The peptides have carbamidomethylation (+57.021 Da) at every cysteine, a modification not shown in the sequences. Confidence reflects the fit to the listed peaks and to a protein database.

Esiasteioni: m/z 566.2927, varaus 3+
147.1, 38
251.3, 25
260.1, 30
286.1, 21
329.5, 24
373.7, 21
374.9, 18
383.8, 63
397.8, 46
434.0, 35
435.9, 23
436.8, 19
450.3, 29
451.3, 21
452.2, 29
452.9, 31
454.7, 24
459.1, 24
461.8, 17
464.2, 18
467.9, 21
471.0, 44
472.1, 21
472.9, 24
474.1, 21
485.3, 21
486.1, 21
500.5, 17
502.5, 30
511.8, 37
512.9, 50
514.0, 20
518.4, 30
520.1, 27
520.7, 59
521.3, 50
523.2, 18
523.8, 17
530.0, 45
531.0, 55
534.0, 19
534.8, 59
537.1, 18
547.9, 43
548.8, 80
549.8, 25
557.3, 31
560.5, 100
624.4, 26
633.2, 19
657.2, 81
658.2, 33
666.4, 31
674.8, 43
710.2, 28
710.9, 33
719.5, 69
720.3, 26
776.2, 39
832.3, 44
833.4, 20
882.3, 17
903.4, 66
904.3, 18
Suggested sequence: ERPHHHAGNQTTALK
Posterior probability: 99%
Mods: none | Matched intensity: 35% | Bond coverage: 9 of 14 | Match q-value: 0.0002 | Protein: Nebulin (NEB, P20929) | Residues: 6904-6918 | Species: Homo sapiens | Residues the ladder does not order: E1-R2, P3-H4, N9-T11, T12-A13
Identified fragments: 147.1 y1, 260.1 y2, 286.1 b2, 397.8 b6 2+, 452.2 y9 2+, 461.8 b8 2+, 520.1 b4, 520.7 y10 2+, 560.5 parent-H2O 3+, 624.4 b11-H2O 2+, 633.2 b11 2+, 657.2 b5, 658.2 b5 13C, 719.5 b13 2+, 832.3 y8, 833.4 y8 13C, 903.4 y9, 904.3 y9 13C

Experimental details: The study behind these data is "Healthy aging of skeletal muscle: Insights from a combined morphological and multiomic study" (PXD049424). The biological material was derived from Homo sapiens. Experimental condition: material: skeletal muscle biopsy; clinical group: healthy (no neuromuscular disorder); extract: whole tissue protein lysate, tryptic digest. The digesting enzyme was trypsin. MS instrument: Orbitrap Fusion Lumos | fragmentation: HCD. Low-resolution MS/MS; allow 0.5 m/z on fragment masses.